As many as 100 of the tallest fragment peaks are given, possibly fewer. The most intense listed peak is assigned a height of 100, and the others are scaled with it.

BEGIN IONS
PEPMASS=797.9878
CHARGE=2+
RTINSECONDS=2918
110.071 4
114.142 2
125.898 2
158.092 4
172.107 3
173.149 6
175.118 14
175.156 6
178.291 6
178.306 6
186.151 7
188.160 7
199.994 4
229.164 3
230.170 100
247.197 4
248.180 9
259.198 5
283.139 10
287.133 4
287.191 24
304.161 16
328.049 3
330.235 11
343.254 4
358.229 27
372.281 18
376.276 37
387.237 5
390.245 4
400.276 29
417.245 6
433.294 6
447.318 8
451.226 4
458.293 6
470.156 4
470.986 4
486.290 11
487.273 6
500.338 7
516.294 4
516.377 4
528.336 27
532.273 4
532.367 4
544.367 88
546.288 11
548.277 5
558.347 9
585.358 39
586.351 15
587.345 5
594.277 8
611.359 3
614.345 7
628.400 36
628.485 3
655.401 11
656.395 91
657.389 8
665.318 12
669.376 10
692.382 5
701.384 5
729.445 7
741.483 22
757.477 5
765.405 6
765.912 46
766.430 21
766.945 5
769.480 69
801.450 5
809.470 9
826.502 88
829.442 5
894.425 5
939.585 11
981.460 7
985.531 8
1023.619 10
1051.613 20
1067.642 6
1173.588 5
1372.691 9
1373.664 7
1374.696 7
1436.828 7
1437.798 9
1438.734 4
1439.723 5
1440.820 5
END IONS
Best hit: [TMT6plex]-GLQGALPGQPAK[TMT6plex]
Estimated confidence: 99%
Molecular formula: C66[13C]8H125N17[15N]2O19
Calculated monoisotopic mass: 1593.9608 Da
Precursor error: +0.1 ppm
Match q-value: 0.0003
Source protein: Amino acid transporter heavy chain SLC3A2 (Slc3a2, P10852)
Protein positions: 367-378
Organism: Mus musculus
Measured neutral mass: 1593.961 Da
Peak annotations: 230.170 [tag ion]; 259.198 [a1]; 283.139 [internal PGQ]; 287.191 [b1]; 372.281 [a2]; 376.276 [y1]; 400.276 [b2]; 447.318 [y2]; 500.338 [a3]; 528.336 [b3]; 544.367 [y3]; 585.358 [b4]; 628.400 [a5]; 655.401 [y4-17]; 656.395 [b5]; 729.445 [y5]; 741.483 [a6]; 769.480 [b6]; 809.470 [y6-17]; 826.502 [y6]; 939.585 [y7]; 1023.619 [a9]; 1051.613 [b9]; 1067.642 [y9]

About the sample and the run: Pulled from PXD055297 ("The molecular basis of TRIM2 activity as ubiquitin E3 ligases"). Organisms in this study: Homo sapiens and Mus musculus. Conditions of this sample: method: TMT isobaric labelling, high pH reversed-phase fractionation, nanoLC-MS/MS DDA; fraction: fraction 3. Peptides were generated by digestion with trypsin. Fragmented by HCD.